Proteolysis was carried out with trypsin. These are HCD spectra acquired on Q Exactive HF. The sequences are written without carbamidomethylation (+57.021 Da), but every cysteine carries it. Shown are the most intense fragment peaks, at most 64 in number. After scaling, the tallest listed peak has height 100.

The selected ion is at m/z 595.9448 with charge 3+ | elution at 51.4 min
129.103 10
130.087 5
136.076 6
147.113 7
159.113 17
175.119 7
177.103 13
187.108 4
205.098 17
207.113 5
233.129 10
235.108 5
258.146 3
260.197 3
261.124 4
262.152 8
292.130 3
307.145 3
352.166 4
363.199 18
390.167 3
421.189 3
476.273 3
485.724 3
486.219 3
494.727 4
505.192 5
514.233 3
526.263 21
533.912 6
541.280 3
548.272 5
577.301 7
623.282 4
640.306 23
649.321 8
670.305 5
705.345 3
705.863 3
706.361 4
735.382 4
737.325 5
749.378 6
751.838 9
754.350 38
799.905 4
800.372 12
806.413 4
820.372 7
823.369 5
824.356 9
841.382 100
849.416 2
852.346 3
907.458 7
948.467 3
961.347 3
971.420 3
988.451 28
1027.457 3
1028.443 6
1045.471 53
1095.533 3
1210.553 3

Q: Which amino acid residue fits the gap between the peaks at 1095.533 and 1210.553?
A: The spacing comes out at 115.020. That corresponds to aspartate (D), residue mass 115.027.

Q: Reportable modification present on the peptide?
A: No, none to report.

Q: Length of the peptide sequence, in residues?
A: A total of 15 residues.

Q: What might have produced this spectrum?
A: SVPYEDFKDNDSLEK
Conf.: 0.99

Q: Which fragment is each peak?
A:
- y1-H2O, 129.103
- y1-NH3, 130.087
- Y immonium, 136.076
- y1, 147.113
- a2, 159.113
- b2, 187.108
- y2-H2O, 258.146
- internal PYE, 390.167
- y4, 476.273
- internal PYED, 505.192
- y13 3+, 533.912
- y9 2+, 548.272
- y11 2+, 670.305
- y6, 705.345
- y12 2+, 751.838
- y13 2+, 800.372
- y7, 820.372
- y14-NH3 2+, 841.382
- y8, 948.467
- y9, 1095.533
- y10, 1210.553
Likely also present: FGFSNNYTSR, charge 2, m/z 596.77; its peaks: y1 175.119, b2 205.098, y2 262.152, b3 352.166, y3 363.199, y4 526.263, y5 640.306, y6 754.350, y8 988.451, y9 1045.471